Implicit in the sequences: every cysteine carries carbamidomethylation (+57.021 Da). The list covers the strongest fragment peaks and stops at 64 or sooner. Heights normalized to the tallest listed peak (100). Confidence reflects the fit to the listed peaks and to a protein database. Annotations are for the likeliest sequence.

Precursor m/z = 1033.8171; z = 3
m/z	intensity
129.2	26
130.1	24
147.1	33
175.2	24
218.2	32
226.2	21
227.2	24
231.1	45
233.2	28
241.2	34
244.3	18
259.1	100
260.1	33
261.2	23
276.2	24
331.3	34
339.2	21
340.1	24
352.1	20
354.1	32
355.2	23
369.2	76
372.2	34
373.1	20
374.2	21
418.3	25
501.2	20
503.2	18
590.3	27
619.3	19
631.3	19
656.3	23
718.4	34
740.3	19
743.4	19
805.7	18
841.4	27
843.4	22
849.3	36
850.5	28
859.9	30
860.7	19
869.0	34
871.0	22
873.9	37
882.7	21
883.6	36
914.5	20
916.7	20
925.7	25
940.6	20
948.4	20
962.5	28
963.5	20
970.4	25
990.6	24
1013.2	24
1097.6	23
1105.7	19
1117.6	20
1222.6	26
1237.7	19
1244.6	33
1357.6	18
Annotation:
| m/z | ion |
|---|---|
| 147.1 | y(1) |
| 218.2 | y(2) |
| 331.3 | y(3) |
| 503.2 | y(5) |
| 590.3 | y(6) |
| 718.4 | y(8) |
| 849.3 | y(9) |
| 962.5 | y(10) |
| 1222.6 | y(12) |
| 1105.7 | y(20)++ |
| 259.1 | b(2) |
| 372.2 | b(3) |
| 882.7 | b(15)++ |
| 1013.2 | b(17)++ |
| 354.1 | b(3)-H2O |
| 501.2 | b(4)-H2O |
| 873.9 | b(15)-H2O++ |
| 231.1 | a(2) |
| 619.3 | a(5) |
Best hit: EELFQGDAFHQSDTHIFIIMGASGDLAK and a sodium ion in place of a proton (+21.982 Da), position not fixed by the fragments
Reliability: strong
Neutral mass: 3098.429 Da

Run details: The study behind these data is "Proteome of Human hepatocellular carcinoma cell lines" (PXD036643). Organism of origin: Homo sapiens. Proteomic profiling of nine commonly used hepatocellular carcinoma cell lines, with each cell line's digest fractionated by high-pH reversed-phase chromatography into six fractions and analysed by data-dependent LC-MS/MS. The aim is a proteome overview of the cell lines and a spectral library for DIA quantification. The runs here are the six fractions of one replicate of the HCCLM3 cell line. Recorded for this sample: run type: fraction series; strain: HCCLM3; material: cultured cells; health: hepatocellular carcinoma; medium: DMEM with 10% fetal bovine serum; extract: whole-cell lysate tryptic peptides, high-pH reversed-phase fractionated; fraction: 5. Protease: trypsin. Spectra were recorded on Q Exactive HF using HCD fragmentation. MS2 resolution: low (0.5 m/z tolerance).